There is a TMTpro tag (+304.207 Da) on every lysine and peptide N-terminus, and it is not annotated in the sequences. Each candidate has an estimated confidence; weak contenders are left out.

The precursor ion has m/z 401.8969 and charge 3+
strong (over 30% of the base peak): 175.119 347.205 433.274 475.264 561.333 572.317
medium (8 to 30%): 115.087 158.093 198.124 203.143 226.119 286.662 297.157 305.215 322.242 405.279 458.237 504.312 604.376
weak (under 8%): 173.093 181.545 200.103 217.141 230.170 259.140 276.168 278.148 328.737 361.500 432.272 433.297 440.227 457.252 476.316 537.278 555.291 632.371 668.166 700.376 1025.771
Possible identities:
#1 QAGAPQATR | 0.99
Modifications: only the fixed ones; Monoisotopic mass: 1202.6692 Da; Precursor error: -0.3 ppm; Matched intensity: 82%; Measured neutral mass: 1202.669 Da
Fragment annotation: 175.119 y1, 276.168 y2, 347.205 y3, 475.264 y4, 572.317 y5, 286.662 y5 2+, 700.376 y7, 433.274 b1, 504.312 b2, 561.333 b3, 632.371 b4, 158.093 y1-NH3, 259.140 y2-NH3, 457.252 y4-H2O, 458.237 y4-NH3, 555.291 y5-NH3, 278.148 y5-NH3 2+, 405.279 a1, 476.316 a2, 604.376 a4, 173.093 internal AT, 198.124 internal PQ-CO, 200.103 internal QA, 226.119 internal PQ, 297.157 internal APQ, 305.215 whole tag

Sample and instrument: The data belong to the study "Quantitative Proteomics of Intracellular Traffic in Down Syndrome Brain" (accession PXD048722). The sample derives from Mus musculus. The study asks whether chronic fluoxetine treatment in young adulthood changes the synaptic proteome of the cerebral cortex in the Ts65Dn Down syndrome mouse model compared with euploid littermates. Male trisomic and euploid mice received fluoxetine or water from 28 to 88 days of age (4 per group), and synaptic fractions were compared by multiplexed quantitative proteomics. Experimental condition: strain: Ts65Dn x B6C3F1 offspring; material: cerebral cortex synaptic fraction; extract: Triton-insoluble synaptic fraction. Enzymatic digestion was performed using trypsin. MS instrument: Orbitrap Fusion.